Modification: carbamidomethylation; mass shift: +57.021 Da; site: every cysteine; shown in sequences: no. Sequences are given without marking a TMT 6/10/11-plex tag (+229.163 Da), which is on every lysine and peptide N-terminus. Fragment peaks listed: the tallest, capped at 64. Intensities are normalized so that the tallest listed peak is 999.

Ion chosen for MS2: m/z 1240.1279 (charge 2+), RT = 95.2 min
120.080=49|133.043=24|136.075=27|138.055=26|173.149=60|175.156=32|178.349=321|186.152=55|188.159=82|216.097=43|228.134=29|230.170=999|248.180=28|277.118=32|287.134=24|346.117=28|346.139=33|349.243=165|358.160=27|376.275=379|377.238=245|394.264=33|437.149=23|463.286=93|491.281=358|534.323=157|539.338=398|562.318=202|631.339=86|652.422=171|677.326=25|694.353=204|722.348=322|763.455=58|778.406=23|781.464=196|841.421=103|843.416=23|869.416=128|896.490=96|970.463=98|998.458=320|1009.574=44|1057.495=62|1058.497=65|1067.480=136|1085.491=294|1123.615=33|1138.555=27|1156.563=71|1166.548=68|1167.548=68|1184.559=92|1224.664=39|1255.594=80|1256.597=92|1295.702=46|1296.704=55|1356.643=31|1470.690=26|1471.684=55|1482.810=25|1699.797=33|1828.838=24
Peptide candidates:
1. FNACFESVATNIDEIYK, probability 99%
Modified residues: only the fixed ones; Bonds covered: 16 of 16; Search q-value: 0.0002
Matched peaks: immonium F at 120.080, immonium C(cam) at 133.043, immonium Y at 136.075, int TN at 216.097, int NI at 228.134, whole tag at 230.170, int FE at 277.118, int ATN at 287.134, int NAC at 346.117, a1 at 349.243, int IDE at 358.160, y1 at 376.275, b1 at 377.238, int CFE at 437.149, a2 at 463.286, b2 at 491.281, a3 at 534.323, y2 at 539.338, b3 at 562.318, y3 at 652.422, a4 at 694.353, b4 at 722.348, y4-H2O at 763.455, y4 at 781.464, a5 at 841.421, b5 at 869.416, y5 at 896.490, a6 at 970.463, b6 at 998.458, y6 at 1009.574, a7 at 1057.495, a7 isotope at 1058.497, b7-H2O at 1067.480, b7 at 1085.491, y7 at 1123.615, a8 at 1156.563, b8-H2O at 1166.548, b8-H2O isotope at 1167.548, b8 at 1184.559, y8 at 1224.664, b9 at 1255.594, b9 isotope at 1256.597, y9 at 1295.702, y9 isotope at 1296.704, b10 at 1356.643, b11 at 1470.690

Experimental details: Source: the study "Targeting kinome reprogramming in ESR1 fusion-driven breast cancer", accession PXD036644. Species in the dataset: Homo sapiens and Mus musculus. Proteins were subjected to digestion with trypsin. Fragmentation was carried out by HCD, with LTQ Orbitrap as the instrument.